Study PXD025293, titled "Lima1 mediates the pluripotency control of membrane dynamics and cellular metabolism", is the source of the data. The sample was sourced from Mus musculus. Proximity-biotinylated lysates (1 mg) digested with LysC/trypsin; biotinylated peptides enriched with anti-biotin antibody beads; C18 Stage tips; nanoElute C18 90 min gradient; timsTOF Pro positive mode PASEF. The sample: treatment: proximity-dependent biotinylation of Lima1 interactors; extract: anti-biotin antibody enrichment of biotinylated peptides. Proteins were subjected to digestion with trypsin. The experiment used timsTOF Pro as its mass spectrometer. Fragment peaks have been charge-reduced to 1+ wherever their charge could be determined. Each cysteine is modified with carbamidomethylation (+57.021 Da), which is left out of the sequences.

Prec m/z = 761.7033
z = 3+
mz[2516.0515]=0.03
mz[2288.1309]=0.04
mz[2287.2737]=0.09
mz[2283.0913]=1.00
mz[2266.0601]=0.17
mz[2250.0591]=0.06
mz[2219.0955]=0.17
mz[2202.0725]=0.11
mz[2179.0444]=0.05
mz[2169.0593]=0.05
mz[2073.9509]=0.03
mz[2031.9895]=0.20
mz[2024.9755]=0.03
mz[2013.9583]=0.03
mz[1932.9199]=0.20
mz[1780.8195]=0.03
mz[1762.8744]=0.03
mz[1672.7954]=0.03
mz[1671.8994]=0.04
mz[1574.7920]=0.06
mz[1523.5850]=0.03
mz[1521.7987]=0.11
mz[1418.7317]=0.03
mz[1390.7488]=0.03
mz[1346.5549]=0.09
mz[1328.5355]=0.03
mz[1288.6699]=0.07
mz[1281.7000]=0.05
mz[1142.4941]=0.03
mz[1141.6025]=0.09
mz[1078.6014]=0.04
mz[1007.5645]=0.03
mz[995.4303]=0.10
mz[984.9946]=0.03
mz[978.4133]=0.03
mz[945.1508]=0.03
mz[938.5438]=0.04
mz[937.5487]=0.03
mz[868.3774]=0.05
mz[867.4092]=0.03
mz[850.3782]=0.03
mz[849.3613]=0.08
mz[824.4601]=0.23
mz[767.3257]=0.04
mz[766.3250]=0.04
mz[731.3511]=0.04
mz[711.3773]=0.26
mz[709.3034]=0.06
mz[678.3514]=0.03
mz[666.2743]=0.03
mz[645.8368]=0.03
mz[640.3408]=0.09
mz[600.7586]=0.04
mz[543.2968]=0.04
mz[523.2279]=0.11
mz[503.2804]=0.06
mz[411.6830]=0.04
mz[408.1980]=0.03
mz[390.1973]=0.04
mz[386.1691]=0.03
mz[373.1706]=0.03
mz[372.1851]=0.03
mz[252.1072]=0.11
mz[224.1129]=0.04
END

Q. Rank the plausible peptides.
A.
1. NHVGDWGTQFGM[Oxidation]LIAHLQDK - 99%

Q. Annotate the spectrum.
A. 224.11 = a2; 252.11 = b2; 372.19 = y3-H2O; 373.17 = y3-NH3; 390.20 = y3; 408.20 = b4; 503.28 = y4; 523.23 = b5; 640.34 = y5; 709.30 = b6; 711.38 = y6; 766.33 = b7; 824.46 = y7; 849.36 = b8-H2O; 937.55 = y8; 978.41 = b9-NH3; 995.43 = b9; 1141.60 = y10; 1142.49 = b10; 1288.67 = y11; 1328.54 = b12-H2O; 1346.55 = b12; 1574.79 = y14; 1780.82 = b16; 1932.92 = y17; 2031.99 = y18; 2169.06 = y19; 2283.09 = p

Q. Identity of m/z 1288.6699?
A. Ion y11 is the peak at m/z 1288.6699: the last 11 residues (FGMLIAHLQDK), charge 1+.